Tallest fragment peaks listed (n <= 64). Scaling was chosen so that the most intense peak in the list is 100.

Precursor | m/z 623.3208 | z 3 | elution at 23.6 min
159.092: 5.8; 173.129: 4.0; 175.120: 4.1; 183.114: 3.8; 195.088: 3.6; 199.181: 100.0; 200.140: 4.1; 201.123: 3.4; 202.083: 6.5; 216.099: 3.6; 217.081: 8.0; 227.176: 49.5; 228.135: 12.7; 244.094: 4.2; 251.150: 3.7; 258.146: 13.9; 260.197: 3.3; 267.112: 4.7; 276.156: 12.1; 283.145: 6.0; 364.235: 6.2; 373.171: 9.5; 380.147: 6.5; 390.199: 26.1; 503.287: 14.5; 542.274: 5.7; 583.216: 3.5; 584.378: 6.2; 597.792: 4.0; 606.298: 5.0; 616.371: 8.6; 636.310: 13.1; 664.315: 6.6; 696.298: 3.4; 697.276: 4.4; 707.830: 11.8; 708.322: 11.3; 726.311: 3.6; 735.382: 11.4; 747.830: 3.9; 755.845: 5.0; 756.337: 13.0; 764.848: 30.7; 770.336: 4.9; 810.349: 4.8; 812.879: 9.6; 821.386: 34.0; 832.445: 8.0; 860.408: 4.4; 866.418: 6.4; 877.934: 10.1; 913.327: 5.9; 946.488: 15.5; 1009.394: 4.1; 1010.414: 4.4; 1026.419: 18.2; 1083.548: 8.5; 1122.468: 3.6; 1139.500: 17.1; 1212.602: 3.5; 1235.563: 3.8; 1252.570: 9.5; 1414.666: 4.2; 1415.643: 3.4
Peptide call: ILINSDEHNSEIINEK
Assignment confidence: very high
Modified residues: none | Molecular formula: C79H130N22O30 | Monoisotopic mass: 1866.9323 Da | Precursor error: +4.4 ppm | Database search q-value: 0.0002 | Observed mass: 1866.941 Da | Peptide ends: one end was not made by the enzyme | Residues the ladder does not order: S10-E11, E15-K16
Annotation: 199.181: a(2); 200.140: internal-IN-28; 202.083: internal-NS; 216.099: internal-NE-28; 217.081: internal-SE; 227.176: b(2); 228.135: internal-IN; 244.094: internal-NE; 258.146: y(2)-18; 267.112: internal-EH; 276.156: y(2); 373.171: y(3)-17; 390.199: y(3); 503.287: y(4); 542.274: y(9)^2; 597.792: y(10)-18^2; 616.371: y(5); 664.315: y(11)^2; 707.830: y(12)^2; 755.845: y(13)-18^2; 756.337: y(13)-17^2; 764.848: y(13)^2; 812.879: y(14)-17^2; 821.386: y(14)^2; 832.445: y(7); 877.934: y(15)^2; 946.488: y(8); 1083.548: y(9); 1212.602: y(10); 1235.563: b(11)-17; 1252.570: b(11); 1414.666: y(12)

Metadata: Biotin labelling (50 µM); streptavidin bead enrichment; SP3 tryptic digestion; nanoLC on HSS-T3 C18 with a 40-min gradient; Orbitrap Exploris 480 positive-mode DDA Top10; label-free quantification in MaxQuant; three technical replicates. Sample conditions: organism: Plasmodium falciparum; strain: NF54; extract: streptavidin pull-down of biotinylated proteins; method: nanoLC-MS/MS Orbitrap Exploris 480 DDA positive mode. The peptides come from proteins digested with trypsin. Acquired with HCD fragmentation.